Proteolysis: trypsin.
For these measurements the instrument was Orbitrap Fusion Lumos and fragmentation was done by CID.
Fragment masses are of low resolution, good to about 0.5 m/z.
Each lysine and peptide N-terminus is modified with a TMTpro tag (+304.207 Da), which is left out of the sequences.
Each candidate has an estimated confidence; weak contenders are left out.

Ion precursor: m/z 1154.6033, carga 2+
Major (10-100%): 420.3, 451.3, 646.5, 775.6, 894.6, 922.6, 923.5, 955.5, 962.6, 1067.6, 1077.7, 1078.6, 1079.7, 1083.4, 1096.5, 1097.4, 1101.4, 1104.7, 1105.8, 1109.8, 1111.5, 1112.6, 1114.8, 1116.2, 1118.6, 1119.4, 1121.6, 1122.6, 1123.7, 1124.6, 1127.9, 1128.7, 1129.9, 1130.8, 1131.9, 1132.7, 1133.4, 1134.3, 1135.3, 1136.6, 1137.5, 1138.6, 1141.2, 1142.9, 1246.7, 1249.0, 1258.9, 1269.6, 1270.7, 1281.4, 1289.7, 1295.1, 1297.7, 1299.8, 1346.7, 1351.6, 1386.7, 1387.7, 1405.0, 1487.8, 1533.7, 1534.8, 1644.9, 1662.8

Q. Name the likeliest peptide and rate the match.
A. DLIEFPPDDIEVVYSPR
Estimated confidence: 99%

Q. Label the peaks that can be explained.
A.
  420.3 b1
  646.5 b3
  775.6 b4
  894.6 a5
  922.6 b5
  923.5 b5 M+1
  962.6 y8
  1077.7 y9
  1078.6 y9 M+1
  1289.7 y11
  1346.7 b9
  1386.7 y12
  1387.7 y12 M+1
  1533.7 y13
  1534.8 y13 M+1
  1644.9 y14-H2O
  1662.8 y14

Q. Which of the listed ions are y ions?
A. y8, y9, y11, y12, y13 and y14.

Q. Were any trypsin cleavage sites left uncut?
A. No.

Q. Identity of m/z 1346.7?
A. The identity of the m/z 1346.7 peak is b9: the first 9 residues (DLIEFPPDD), charge 1+.

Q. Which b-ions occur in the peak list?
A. b1, b3, b4, b5 and b9.